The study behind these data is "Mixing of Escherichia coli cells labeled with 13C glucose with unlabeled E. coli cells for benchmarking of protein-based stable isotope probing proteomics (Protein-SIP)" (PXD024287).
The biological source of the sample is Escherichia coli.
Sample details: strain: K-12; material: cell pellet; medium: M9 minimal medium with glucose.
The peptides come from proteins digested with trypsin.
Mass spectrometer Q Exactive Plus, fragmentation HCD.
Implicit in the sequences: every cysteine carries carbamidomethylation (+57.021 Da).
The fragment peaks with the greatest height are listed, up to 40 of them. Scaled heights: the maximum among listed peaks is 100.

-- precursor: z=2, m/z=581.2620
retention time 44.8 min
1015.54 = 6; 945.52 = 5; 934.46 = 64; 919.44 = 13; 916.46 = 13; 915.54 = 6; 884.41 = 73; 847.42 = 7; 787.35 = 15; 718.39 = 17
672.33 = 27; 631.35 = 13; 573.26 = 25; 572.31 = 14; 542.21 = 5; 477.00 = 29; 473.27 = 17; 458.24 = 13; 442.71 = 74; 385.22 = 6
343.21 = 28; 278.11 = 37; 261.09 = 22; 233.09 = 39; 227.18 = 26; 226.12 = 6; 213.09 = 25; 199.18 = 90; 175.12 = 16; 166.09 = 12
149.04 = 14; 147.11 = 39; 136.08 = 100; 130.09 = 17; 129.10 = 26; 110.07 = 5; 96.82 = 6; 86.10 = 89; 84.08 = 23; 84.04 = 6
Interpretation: YNPDVDDAPR [0.99]
Molecular formula: C49H72N14O19 | Calculated mass: 1160.5098 Da | Matched intensity: 43% | Protein: Succinate dehydrogenase iron-sulfur subunit (sdhB, P07014) | Residues whose order the peaks leave open: Y1-N2, A8-P9
Fragment ions: 136.08 imm. Y, 175.12 y1, 213.09 internal PD, 261.09 b2-NH3, 278.11 b2, 343.21 y3, 442.71 y8^2+, 458.24 y4, 542.21 internal PDVDD, 573.26 y5, 672.33 y6, 787.35 y7, 884.41 y8